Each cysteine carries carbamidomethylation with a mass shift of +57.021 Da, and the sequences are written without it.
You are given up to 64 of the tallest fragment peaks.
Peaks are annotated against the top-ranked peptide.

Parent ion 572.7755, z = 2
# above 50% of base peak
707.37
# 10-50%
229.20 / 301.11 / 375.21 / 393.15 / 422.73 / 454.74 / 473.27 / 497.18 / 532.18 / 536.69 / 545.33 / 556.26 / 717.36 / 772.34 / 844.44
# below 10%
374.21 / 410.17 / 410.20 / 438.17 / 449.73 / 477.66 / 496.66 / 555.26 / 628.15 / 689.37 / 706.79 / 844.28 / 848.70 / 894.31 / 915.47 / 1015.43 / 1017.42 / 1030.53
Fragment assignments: 374.21 [y3+], 473.27 [y4+], 707.37 [y6+], 844.44 [y7+], 422.73 [y7++], 915.47 [y8+], 301.11 [b3+], 438.17 [b4+], 449.73 [y8-NH3++], 410.17 [a4+]
Proposed sequence: DNAHYAVQAR
Reliability: strong, 90%
Competing matches: none in contention
Molecular formula: C48H73N17O16; Mass error: -5.0 ppm; Bonds covered: 5 of 9; Protein match: Nucleolar GTP-binding protein 1 (GTPBP4, A0AAA9T915); Protein positions: 568-577; Organism: Bos taurus; Observed mass: 1143.536 Da; Order taken from the database: D1-N2, Y5-A6, Q8-R10

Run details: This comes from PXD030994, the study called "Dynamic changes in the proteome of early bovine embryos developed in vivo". Sample source (organism): Bos taurus. The study follows proteome changes across preimplantation development of bovine embryos produced in vivo in superovulated, inseminated donor cows. Pools of embryos at successive stages (8-12 cell, morula, compact morula, blastocyst in these runs) were compared by label-free spectral counting, with pairwise comparisons between consecutive stages. The enzyme used for digestion was trypsin. Acquired on timsTOF Pro.